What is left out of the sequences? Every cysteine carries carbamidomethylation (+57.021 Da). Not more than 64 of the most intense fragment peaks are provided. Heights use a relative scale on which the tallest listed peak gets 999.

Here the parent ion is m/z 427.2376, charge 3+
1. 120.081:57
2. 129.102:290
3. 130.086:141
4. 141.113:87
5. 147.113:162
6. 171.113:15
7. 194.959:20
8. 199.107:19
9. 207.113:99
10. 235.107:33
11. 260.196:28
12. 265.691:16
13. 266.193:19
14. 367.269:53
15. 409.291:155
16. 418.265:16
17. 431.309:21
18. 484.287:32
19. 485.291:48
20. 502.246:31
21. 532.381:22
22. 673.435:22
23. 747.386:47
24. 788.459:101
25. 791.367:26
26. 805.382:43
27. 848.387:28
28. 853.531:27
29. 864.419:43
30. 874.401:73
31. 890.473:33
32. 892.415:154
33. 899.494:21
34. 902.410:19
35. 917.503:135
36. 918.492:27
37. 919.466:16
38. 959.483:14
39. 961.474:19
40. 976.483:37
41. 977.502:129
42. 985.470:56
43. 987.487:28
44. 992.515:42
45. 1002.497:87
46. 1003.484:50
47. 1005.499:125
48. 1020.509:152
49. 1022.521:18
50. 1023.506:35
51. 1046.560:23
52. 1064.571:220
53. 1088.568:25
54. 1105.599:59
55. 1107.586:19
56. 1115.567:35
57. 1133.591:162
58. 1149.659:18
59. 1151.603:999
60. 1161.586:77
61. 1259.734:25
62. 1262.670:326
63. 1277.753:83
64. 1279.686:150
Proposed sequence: KSFEDRVGTIK
Certainty: confident
Modified residues: none
Theoretical neutral mass: 1278.6932 Da
Precursor error: -1.7 ppm
Bonds covered: 9 of 10
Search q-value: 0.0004
Protein match: Tumor protein D54 (TPD52L2, O43399)
Position in protein: 165-175
Protein's organism: Homo sapiens
Neutral mass: 1278.691 Da
Stretches of unproven order: R6-V7
Explained peaks:
147.113 y1
260.196 y2
418.265 y4
673.435 y6
788.459 y7
917.503 y8
1064.571 y9
1151.603 y10
919.466 b8
1020.509 b9
1133.591 b10
129.102 y1-H2O
130.086 y1-NH3
899.494 y8-H2O
1046.560 y9-H2O
199.107 b2-NH3
1002.497 b9-H2O
1003.484 b9-NH3
502.246 b9-NH3 2+
992.515 a9
1105.599 a10
207.113 internal SF-CO
235.107 internal SF
120.081 Imm-F

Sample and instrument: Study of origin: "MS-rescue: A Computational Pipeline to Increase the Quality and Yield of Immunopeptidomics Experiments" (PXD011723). Origin (species): Homo sapiens. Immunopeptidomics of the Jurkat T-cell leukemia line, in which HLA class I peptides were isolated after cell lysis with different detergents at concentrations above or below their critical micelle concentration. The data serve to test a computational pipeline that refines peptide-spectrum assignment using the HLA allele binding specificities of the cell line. Detergent lysis, W6/32 anti-HLA class I immunoprecipitation, acid elution, reversed-phase prefractionation pooled into two fractions (odd/even), nano-UPLC-MS/MS on Orbitrap Fusion Lumos, unspecific cleavage, label-free. The experiment did not involve protease digestion of the sample. MS/MS acquired on Orbitrap Fusion Lumos.